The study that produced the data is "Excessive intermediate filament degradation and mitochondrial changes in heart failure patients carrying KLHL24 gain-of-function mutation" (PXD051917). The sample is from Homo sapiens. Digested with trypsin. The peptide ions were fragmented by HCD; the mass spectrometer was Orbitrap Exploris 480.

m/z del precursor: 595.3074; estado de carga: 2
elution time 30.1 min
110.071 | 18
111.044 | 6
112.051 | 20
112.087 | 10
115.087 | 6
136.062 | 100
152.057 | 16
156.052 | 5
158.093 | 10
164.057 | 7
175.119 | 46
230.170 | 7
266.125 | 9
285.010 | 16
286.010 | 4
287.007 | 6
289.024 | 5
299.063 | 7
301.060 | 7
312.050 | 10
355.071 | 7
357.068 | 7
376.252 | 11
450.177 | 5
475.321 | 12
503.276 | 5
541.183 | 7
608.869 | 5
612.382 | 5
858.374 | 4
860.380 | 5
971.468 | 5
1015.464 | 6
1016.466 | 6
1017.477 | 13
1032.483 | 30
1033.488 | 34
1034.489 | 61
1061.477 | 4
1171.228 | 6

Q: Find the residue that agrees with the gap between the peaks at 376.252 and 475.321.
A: Here the gap is 99.069, a match for valine (V) with its residue mass of 99.068.

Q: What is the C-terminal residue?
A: R, that is, arginine.

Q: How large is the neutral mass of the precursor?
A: The m/z less the proton mass (1.00728), all multiplied by 2, is 1188.600 Da.

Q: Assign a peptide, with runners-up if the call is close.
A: (tmtpro)-AVHQC(cam)DR - 90%

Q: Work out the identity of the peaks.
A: 110.071 -> imm(H), 112.087 -> imm(R-NH3), 158.093 -> y1-NH3, 175.119 -> y1, 376.252 -> b1, 450.177 -> y3, 475.321 -> b2, 612.382 -> b3

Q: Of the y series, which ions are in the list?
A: y1 and y3.

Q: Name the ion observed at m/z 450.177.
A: Peak at m/z 450.177, assigned y3: the last 3 residues (CDR), charge 1+.

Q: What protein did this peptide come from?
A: Cytosolic Fe-S cluster assembly factor NUBP2 (NUBP2, Q9Y5Y2), residues 68 to 74.

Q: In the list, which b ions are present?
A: b1, b2 and b3.